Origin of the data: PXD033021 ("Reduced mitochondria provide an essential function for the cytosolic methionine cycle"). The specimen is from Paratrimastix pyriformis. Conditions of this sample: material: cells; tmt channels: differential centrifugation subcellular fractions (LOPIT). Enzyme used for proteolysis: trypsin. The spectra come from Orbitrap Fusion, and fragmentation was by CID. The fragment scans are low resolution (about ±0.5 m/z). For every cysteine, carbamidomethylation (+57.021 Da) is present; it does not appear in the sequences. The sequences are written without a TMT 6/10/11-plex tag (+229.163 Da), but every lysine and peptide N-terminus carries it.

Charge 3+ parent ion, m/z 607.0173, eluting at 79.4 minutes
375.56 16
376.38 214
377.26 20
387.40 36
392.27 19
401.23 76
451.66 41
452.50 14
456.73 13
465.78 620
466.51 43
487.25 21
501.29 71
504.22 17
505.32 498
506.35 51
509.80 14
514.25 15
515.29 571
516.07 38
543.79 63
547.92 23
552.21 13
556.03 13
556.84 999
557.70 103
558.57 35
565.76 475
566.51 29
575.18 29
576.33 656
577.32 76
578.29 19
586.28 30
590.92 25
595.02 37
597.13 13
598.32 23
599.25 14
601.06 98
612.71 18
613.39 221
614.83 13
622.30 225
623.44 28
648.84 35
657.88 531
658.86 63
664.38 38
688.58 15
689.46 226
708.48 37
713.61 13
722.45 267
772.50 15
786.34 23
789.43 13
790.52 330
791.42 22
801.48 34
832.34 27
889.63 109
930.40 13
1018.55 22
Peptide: YLASHEVTLAEK - firm, 99%
PTMs: only the fixed ones
Calculated monoisotopic mass: 1818.0293 Da
Share of listed intensity explained: 73%
Backbone bonds with an ion: 8 of 11
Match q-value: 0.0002
Source protein: Narbonolide/10-deoxymethynolide synthase PikA1 (PAPYR_8948, A0ABQ8U9J5)
Residues: 8402-8413
Stretches of unproven order: Y1-S4
Marked peaks: 376.38 (y1), 377.26 (y1 M+1), 401.23 (b5 2+), 465.78 (b6 2+), 505.32 (y2), 515.29 (b7 2+), 556.84 (b8-H2O 2+), 565.76 (b8 2+), 576.33 (y3), 601.06 (precursor-H2O 3+), 622.30 (b9 2+ or y9 2+), 664.38 (b4), 689.46 (y4), 722.45 (b11 2+), 790.52 (y5), 791.42 (y5 M+1), 801.48 (b5), 889.63 (y6), 1018.55 (y7)